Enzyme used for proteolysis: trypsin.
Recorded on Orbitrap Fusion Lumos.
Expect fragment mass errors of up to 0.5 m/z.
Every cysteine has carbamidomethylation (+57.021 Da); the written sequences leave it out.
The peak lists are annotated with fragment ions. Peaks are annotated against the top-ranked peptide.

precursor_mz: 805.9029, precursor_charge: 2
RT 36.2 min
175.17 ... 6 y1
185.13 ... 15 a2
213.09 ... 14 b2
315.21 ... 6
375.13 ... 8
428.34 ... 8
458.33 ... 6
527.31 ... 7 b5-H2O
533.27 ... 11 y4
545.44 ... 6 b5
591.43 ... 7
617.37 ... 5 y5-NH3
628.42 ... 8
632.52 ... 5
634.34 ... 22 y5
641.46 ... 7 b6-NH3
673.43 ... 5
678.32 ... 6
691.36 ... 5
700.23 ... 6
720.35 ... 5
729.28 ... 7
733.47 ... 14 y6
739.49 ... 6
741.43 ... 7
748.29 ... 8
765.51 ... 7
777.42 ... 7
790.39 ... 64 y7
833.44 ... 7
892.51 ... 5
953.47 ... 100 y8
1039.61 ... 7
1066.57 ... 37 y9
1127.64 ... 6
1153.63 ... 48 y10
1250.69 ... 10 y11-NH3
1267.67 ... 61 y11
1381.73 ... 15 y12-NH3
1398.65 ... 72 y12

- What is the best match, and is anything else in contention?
  1. VIMNSLYGVTGWDR (prob. 0.99)

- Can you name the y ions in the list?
  y1, y4, y5, y6, y7, y8, y9, y10, y11 and y12.

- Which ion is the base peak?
  m/z 953.47 corresponds to y8, i.e. the last 8 residues (YGVTGWDR), charge 1+.

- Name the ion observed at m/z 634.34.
  m/z 634.34 is identified as y5, representing the last 5 residues (TGWDR), charge 1+.